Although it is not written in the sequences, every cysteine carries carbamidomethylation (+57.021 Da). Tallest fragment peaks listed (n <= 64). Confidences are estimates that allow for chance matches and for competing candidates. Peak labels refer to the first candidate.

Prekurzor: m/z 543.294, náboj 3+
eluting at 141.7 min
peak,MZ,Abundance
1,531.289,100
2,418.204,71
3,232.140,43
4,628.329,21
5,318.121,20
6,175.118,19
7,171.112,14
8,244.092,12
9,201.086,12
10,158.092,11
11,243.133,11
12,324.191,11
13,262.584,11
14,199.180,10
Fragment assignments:
531.29,y5
418.20,y4
232.14,y2
628.33,b6
175.12,y1
171.11,int(LG)
244.09,int(DQ)
158.09,y1-17
Candidate peptides: {"QSAIDLLDQILGEGR": "90%"}
Mods: none | Chemical formula: C69H118N20O25 | Calculated monoisotopic mass: 1626.8577 Da | Explained intensity: 79% | Source protein: Ribosomal RNA small subunit methyltransferase B, putative (SPO3376, Q5LN36) | Protein positions: 10-24 | Neutral mass: 1626.860 Da | Order not fixed by the main ion series: Q1-L6, L7-I10, G12-E13

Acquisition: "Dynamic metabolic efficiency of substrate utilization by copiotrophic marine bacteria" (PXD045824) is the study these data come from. The study covers Alteromonas macleodii and Ruegeria pomeroyi DSS-3. Experimental condition: strain: DSS-3; material: cells; medium: acetate. The proteins were cleaved with trypsin. For these measurements the instrument was Orbitrap Fusion.